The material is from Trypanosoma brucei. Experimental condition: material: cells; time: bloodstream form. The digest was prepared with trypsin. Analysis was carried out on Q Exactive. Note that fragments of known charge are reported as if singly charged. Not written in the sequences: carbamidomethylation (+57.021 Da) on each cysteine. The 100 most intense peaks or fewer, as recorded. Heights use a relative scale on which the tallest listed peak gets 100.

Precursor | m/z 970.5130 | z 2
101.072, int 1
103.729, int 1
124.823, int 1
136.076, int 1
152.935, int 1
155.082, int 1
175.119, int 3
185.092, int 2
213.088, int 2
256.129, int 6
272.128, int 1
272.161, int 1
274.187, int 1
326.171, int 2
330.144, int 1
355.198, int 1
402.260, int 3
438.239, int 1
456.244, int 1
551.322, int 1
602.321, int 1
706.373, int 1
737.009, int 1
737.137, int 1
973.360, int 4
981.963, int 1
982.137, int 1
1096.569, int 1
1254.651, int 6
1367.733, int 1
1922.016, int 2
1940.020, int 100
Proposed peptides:
- (ac)-AAAVTIEELQNQLDARR, probability 90%
Modified residues: acetylation on the N-terminus; Molecular formula: C81H138N26O29; Monoisotopic mass: 1939.0123 Da; Precursor mass error: -0.4 ppm; Cleavages seen: 6 of 16; Taxon: Trypanosoma brucei; Observed mass: 1939.011 Da; Order not shown by the fragments: A1-A2, I6-D14, A15-R16
Identified fragments: 101.072 Q immonium, 175.119 y1+, 185.092 b2+, 256.129 b3+, 355.198 b4+, 402.260 y3+, 438.239 b5-H2O+, 456.244 b5+, 551.322 b6-H2O+, 1940.020 prec+